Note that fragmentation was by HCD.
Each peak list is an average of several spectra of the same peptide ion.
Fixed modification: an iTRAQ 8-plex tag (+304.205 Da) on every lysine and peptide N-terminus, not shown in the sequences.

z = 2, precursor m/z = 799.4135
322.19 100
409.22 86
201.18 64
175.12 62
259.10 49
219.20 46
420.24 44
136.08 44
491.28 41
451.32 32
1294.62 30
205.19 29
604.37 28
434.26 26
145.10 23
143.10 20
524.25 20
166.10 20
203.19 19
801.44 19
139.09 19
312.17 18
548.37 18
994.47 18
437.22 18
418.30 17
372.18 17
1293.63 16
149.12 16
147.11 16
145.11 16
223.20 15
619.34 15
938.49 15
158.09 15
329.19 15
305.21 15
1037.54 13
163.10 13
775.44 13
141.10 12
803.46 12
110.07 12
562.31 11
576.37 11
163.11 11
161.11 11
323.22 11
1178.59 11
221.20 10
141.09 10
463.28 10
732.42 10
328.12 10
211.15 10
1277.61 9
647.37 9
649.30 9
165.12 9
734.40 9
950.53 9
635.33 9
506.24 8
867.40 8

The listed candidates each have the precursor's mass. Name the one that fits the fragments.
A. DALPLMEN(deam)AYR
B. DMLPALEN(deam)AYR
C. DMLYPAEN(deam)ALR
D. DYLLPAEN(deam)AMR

Choose A, DALPLMEN(deam)AYR. In terms of matched b and y ions, the counts are 8 for A, 5 for B, 3 for C and 3 for D.

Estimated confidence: confident, 99%
Peak annotations: y1 175.12, y3 409.22, y4 524.25, y8 994.47, y10 1178.59, b1 420.24, b2 491.28, b3 604.37, y1-NH3 158.09, y4-H2O 506.24, a2 463.28, a3 576.37, Imm-Y 136.08, whole tag 305.21